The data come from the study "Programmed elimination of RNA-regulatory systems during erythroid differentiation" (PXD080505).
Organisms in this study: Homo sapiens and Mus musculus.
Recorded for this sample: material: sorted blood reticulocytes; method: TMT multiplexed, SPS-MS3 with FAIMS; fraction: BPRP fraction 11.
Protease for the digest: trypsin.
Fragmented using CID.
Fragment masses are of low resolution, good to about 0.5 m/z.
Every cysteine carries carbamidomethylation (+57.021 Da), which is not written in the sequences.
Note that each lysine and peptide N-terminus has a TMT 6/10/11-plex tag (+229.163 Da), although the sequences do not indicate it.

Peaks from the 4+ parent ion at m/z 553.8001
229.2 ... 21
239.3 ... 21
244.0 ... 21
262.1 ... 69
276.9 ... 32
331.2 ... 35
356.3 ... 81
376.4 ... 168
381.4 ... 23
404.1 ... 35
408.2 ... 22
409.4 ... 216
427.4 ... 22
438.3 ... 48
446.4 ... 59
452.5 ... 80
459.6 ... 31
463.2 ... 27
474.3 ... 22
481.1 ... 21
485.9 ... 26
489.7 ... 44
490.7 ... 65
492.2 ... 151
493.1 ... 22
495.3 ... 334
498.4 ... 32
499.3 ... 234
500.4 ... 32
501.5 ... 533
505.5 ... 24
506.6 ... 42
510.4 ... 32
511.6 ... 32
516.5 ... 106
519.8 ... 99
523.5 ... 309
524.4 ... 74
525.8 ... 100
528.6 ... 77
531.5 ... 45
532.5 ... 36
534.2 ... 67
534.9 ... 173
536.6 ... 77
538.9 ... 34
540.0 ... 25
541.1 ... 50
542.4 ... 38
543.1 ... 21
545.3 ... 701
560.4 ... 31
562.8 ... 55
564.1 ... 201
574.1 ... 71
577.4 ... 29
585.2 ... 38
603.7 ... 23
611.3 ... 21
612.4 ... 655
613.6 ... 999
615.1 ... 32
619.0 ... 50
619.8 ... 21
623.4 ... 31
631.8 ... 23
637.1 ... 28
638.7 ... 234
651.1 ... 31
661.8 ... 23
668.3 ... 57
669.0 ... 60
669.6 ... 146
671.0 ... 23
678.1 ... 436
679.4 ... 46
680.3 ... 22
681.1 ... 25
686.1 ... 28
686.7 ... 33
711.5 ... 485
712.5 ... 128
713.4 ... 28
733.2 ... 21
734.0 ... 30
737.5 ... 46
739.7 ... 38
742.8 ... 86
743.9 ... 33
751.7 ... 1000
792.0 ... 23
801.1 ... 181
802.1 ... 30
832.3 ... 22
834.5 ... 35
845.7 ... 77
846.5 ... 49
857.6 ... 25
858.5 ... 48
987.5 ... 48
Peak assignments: nothing assigned
Best match: no confident match
Observed mass: 2211.171 Da